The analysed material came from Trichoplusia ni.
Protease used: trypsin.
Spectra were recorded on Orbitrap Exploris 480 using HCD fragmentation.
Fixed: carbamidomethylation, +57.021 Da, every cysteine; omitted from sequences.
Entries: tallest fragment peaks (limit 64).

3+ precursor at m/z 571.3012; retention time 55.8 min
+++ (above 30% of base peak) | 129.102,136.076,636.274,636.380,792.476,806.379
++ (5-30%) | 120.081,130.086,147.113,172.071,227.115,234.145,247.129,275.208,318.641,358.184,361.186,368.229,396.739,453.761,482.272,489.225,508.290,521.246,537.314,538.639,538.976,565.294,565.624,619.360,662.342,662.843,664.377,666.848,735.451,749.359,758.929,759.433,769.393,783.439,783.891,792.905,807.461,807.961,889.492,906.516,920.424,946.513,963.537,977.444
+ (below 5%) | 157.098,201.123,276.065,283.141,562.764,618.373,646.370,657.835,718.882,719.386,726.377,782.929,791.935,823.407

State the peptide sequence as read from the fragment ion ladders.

The precursor appears at m/z 571.3012 with charge 3+; its neutral mass is 1710.882 Da.

Take water plus a proton (19.018) as the start and read the y series from the C-terminus:
y1 147.113: +128.095 = K
y2 234.145: +87.032 = S
y4 537.314: +303.169 = a mass that would fit F + R
y5 636.380: +99.066 = V
y6 735.451: +99.071 = V
y7 792.476: +57.025 = G
y8 906.516: +114.040 = N
y9 963.537: +57.021 = G
Subtract the last y ion from the whole peptide (MH+): 748.35 = an open gap

From the N-terminus, the b series, with one proton (1.007) as its origin:
b(n) 358.184: +357.177 = an open gap
b(n) 521.246: +163.062 = Y
b(n) 636.274: +115.028 = D
b(n) 749.359: +113.085 = L/I
b(n) 806.379: +57.020 = G
b(n) 920.424: +114.045 = N
b(n) 977.444: +57.020 = G

These singly charged ions give only part of the sequence: (357.177 Da)YDLGNGVV(303.169 Da)SK. Mass does not tell L from I, so L stands for either.

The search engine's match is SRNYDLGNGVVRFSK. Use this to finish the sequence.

357.177: SRN, 357.176 by calculation
303.169: RF, 303.170 by calculation
Its calculated mass is 1710.880 Da, and the precursor gives 1710.882.

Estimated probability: 99%
Ion assignments: 147.113 -> y1; 234.145 -> y2; 537.314 -> y4; 636.380 -> y5; 735.451 -> y6; 368.229 -> y6++; 792.476 -> y7; 396.739 -> y7++; 906.516 -> y8; 453.761 -> y8++; 963.537 -> y9; 482.272 -> y9++; 358.184 -> b3; 521.246 -> b4; 636.274 -> b5; 318.641 -> b5++; 749.359 -> b6; 806.379 -> b7; 920.424 -> b8; 977.444 -> b9; 489.225 -> b9++; 129.102 -> y1-H2O; 130.086 -> y1-NH3; 618.373 -> y5-H2O; 619.360 -> y5-NH3; 889.492 -> y8-NH3; 946.513 -> y9-NH3; 227.115 -> b2-NH3; 657.835 -> b12-NH3++; 565.294 -> parent-H2O+++; 565.624 -> parent-NH3+++; 157.098 -> GV internal; 172.071 -> GN internal; 120.081 -> immonium F; 136.076 -> immonium Y